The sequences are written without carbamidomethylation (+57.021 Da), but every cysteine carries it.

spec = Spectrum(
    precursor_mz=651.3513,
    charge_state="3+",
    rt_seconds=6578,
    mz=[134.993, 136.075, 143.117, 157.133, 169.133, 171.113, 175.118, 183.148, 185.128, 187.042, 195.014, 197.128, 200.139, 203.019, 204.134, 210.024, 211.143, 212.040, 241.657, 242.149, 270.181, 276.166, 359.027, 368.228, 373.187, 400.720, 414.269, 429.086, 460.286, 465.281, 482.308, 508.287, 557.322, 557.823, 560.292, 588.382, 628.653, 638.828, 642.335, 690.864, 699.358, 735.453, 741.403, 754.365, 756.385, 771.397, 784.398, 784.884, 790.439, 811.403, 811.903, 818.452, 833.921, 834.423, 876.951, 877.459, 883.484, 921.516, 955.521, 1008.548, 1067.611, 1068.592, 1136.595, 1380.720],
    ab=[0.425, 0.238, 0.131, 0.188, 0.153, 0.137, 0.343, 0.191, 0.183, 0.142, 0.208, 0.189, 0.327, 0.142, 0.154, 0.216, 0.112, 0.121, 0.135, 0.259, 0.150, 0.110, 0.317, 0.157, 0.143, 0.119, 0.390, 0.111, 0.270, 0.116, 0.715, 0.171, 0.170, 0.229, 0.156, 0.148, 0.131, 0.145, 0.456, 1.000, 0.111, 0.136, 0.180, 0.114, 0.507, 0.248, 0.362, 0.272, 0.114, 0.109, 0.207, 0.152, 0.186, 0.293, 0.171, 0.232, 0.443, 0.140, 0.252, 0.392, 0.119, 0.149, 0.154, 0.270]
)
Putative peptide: AKLQMPFQSGEFKALTR [secure]
Elemental formula: C88H142N24O24S | Error: -1.5 ppm | Share of listed intensity explained: 40% | Source protein: DNA-directed RNA polymerase, mitochondrial (POLRMT, O00411)
Peak annotations: 175.118 is y1, 200.139 is b2, 276.166 is y2, 368.228 is y6 2+, 373.187 is int LQM, 414.269 is int KALT, 460.286 is y4, 560.292 is y10-NH3 2+, 588.382 is y5, 642.335 is y11 2+, 690.864 is y12 2+, 735.453 is y6, 756.385 is y13 2+, 811.403 is y14-H2O 2+, 811.903 is y14-NH3 2+, 876.951 is y15 2+, 877.459 is y15 2+ iso1, 921.516 is y8, 1008.548 is y9, 1136.595 is y10, 1380.720 is y12

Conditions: Organisms in this study: Homo sapiens and Mus musculus. Digestion: trypsin. The experiment used Q Exactive as its mass spectrometer.